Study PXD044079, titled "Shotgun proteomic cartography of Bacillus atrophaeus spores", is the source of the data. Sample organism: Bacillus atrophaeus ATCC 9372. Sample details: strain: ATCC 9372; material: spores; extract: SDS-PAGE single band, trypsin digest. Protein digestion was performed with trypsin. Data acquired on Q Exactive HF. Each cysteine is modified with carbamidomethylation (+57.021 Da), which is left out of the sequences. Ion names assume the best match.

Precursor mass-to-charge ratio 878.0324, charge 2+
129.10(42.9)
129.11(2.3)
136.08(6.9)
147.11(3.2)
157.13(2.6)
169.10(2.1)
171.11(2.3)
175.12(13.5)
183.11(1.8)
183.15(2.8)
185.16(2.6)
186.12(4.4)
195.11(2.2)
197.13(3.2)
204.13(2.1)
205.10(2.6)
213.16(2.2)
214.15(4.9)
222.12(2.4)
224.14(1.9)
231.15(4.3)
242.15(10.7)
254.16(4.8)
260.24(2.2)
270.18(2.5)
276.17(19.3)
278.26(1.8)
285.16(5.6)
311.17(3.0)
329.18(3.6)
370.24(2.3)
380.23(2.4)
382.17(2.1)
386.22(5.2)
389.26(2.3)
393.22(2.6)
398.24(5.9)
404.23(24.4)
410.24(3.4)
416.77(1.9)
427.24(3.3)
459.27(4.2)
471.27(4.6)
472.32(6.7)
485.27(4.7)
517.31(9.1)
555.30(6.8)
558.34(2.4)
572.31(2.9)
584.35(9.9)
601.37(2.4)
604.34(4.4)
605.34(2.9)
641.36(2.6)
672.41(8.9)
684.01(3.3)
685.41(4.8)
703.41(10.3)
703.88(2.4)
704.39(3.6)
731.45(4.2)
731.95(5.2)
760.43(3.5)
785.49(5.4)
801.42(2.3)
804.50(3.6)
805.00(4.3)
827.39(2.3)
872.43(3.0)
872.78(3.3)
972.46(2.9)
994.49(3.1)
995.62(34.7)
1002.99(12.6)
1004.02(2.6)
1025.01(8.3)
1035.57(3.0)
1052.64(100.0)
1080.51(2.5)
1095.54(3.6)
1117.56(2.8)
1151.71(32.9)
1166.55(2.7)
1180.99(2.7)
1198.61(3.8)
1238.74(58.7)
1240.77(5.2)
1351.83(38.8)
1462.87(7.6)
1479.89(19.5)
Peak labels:
y1 +R: 175.12
y4 +AII: 472.32
y5 +E: 601.37
y6 +A: 672.41
y7 +L: 785.49
y9 +PL: 995.62
y10 +G: 1052.64
y11 +V: 1151.71
y12 +S: 1238.74
y13 +L: 1351.83
y14 +Q: 1479.89
y15(2+) +K: 804.50
b2 +FK: 276.17
b3 +Q: 404.23
b4 +L: 517.31
b5 +S: 604.34
b6 +V: 703.41
b7 +G: 760.43
y5-17: 584.35
y14-17: 1462.87
y14-18(2+): 731.45
y14-17(2+): 731.95
b3-18: 386.22
b6-18: 685.41
QL-28 internal: 214.15
QL internal: 242.15
QLS-18 internal: 311.17
QLS internal: 329.18
KQL internal: 370.24
immonium R: 129.11
y15(2+) M+1: 805.00
Best match: FKQLSVGPLLAEAIIR
Certainty: 0.99
Alternative assignments: none found
Modifications: none; Precursor error: +2.7 ppm; Backbone bonds with an ion: 12 of 15; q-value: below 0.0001; Source protein: Ribose-phosphate pyrophosphokinase (prs, A0ABM5M3B0); Residues: 290-305; Protein's organism: Bacillus atrophaeus; Order taken from the database: P8-L9, A13-I15